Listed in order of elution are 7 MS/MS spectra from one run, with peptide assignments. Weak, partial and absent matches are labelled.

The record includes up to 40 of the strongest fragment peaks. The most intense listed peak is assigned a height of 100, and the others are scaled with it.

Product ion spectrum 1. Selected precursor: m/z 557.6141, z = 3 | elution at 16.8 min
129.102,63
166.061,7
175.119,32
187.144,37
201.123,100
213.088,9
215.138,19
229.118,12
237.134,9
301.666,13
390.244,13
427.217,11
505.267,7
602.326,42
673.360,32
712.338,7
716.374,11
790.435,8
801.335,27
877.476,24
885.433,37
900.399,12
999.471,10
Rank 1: DIQDAKNPDAPDSKR with an M+1 precursor
Chance of being right: 0.99
Modifications: none | Explained intensity: 58% | Measured neutral mass: 1669.820 Da (M+1 peak) | Order not shown by the fragments: D1-I2, Q3-K6, P8-D9, S13-K14
Peak labels:
175.119	y1
390.244	y3
505.267	y4
602.326	y5
301.666	y5²⁺
673.360	y6
885.433	y8
999.471	y9
229.118	b2
712.338	y13-H2O²⁺
201.123	a2
213.088	int PD

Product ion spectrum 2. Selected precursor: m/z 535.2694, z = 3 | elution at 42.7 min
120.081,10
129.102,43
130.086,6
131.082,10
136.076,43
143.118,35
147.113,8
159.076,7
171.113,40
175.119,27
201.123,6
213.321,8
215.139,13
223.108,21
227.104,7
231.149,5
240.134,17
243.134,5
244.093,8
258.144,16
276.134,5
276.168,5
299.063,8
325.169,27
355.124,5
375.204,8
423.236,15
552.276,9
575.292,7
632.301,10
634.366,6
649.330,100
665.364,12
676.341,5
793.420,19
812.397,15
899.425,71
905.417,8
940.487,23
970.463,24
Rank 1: LEQDIVNDTSGHFK with an M+1 precursor
Chance of being right: 0.80
Close rivals: anything else (0.20)
Measured neutral mass: 1602.786 Da (M+1 peak)
Peak labels:
147.113	y1
575.292	y5
676.341	y6
905.417	y8
243.134	b2
129.102	y1-H2O
130.086	y1-NH3
215.139	a2
120.081	imm(F)

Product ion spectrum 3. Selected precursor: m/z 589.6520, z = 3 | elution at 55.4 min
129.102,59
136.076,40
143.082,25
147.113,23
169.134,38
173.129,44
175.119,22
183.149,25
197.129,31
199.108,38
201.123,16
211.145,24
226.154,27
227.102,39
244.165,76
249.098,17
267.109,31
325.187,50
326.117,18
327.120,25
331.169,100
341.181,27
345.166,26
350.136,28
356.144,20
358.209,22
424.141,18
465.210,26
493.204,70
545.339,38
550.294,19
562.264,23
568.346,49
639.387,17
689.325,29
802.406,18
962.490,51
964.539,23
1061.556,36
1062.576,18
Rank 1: SFFTAKALNM(+15.99)AIPGGPK with an M+1 precursor
Chance of being right: 0.85
Close rivals: anything else (0.15)
Modifications: oxidation on M10 | Explained intensity: 25% | Measured neutral mass: 1765.934 Da (M+1 peak) | Order not shown by the fragments: S1-M10, I12-P13
Peak labels:
147.113	y1
244.165	y2
358.209	y4
568.346	y6
639.387	y7
129.102	y1-H2O
226.154	y2-H2O
341.181	y4-NH3
465.210	b4-H2O

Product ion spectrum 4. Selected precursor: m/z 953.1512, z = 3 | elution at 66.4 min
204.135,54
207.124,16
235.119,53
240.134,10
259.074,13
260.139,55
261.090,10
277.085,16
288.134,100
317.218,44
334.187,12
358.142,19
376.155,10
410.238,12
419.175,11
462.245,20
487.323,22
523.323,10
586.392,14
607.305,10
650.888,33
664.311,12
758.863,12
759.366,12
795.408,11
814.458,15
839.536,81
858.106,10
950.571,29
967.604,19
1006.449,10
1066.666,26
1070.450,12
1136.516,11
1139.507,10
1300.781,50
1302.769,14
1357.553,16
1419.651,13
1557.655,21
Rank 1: TWMC(+57.02)TEQKYD(+14.02)TVPHVQPGVVGILGK
Chance of being right: 0.20
Close rivals: TWMC(+57.02)TE(+14.02)QKYDTVPHVQPGVVGILGK (0.10); TWMC(+57.02)TEQK(+14.02)YDTVPHVQPGVVGILGK (0.05); anything else (0.65)
Positional isomers that this scan does not fully resolve.
Measured neutral mass: 2856.432 Da
Peak labels (top candidate):
204.135	y2
317.218	y3
487.323	y5
586.392	y6
839.536	y9
967.604	y10
1066.666	y11
1300.781	y13
650.888	y13²⁺
288.134	b2
419.175	b3
1357.553	b10
1557.655	b12
1136.516	b19²⁺
950.571	y10-NH3
260.139	a2
207.124	int PH-CO
235.119	int PH
334.187	int VPH
410.238	int PGVVG
462.245	int PHVQ
523.323	int PGVVGI

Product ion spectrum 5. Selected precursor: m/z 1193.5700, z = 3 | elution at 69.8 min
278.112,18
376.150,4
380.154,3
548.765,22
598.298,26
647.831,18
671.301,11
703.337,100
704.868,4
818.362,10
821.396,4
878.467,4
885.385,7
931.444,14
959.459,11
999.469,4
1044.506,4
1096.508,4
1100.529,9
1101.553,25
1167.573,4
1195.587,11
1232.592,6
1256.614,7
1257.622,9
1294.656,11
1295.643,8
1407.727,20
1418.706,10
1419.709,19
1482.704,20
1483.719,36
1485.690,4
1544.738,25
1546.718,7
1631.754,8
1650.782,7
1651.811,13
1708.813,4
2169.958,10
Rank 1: KIC(+57.02)QPSSGTHVVLPDYYSPTNMGLLDPATSDGR with an M+2 precursor
Chance of being right: 0.90
Modifications: carbamidomethylation on C3 | Explained intensity: 60% | Measured neutral mass: 3577.688 Da (M+2 peak) | Order not shown by the fragments: K1-T9, P14-Y17, P19-N21, G23-L24, P27-R33
Peak labels:
703.337	y7
818.362	y8
931.444	y9
1101.553	y11
1232.592	y12
1544.738	y15
1631.754	y16
2169.958	y20
959.459	b9
1096.508	b10
548.765	b10²⁺
1195.587	b11
598.298	b11²⁺
1294.656	b12
647.831	b12²⁺
1407.727	b13
376.150	int PDY

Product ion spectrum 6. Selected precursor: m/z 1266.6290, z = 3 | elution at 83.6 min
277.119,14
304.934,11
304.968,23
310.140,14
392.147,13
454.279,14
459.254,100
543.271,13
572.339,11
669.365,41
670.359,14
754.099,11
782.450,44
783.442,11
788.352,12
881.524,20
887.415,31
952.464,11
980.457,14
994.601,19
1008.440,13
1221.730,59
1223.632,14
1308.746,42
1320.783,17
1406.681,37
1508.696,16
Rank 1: FEDAEGC(+57.02)LQEALDKDSNNPETLVNLIVLSQHLGK with an M+1 precursor
Chance of being right: 0.75
Close rivals: FEDAEGC(+57.02)LQEALDKDSN(+0.98)NPETLVNLIVLSQHLGK (0.05); anything else (0.20)
The 1 Da shift has two readings: isotope or deamidation.
Measured neutral mass: 3796.865 Da (M+1 peak)
Peak labels (top candidate):
454.279	y4
669.365	y6
782.450	y7
881.524	y8
994.601	y9
1221.730	y11
1320.783	y12
277.119	b2
392.147	b3

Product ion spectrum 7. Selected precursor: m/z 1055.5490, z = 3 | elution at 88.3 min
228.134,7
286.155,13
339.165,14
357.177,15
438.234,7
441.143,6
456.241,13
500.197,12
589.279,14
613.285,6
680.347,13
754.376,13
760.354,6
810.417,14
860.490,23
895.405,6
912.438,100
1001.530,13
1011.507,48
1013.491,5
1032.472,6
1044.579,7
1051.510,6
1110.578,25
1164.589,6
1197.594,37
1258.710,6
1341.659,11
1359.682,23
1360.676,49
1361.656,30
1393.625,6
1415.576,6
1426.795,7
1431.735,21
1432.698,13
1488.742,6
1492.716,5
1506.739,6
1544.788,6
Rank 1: EVQVYKIPSEADFLIAYSVVPGYFSWR with an M+1 precursor
Chance of being right: 0.90
Modifications: none | Explained intensity: 71% | Measured neutral mass: 3163.625 Da (M+1 peak) | Order not shown by the fragments: E1-Q3, Y5-I7, P8-S9, E10-D12, I15-A16, P21-R27
Peak labels:
912.438	y7
1011.507	y8
1110.578	y9
1197.594	y10
1360.676	y11
1544.788	y13
357.177	b3
456.241	b4
860.490	b7
1044.579	b9
1359.682	b12
680.347	b12²⁺
1506.739	b13
810.417	b14²⁺
895.405	y7-NH3
1051.510	y18-H2O²⁺
339.165	b3-H2O
438.234	b4-H2O
1341.659	b12-H2O
1488.742	b13-H2O
228.134	int VQ
500.197	int PSEAD

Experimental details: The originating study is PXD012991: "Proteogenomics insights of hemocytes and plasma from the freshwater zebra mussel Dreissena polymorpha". The sample was prepared from Dreissena polymorpha. Proteins were proteolysed with trypsin. Acquired on Q Exactive.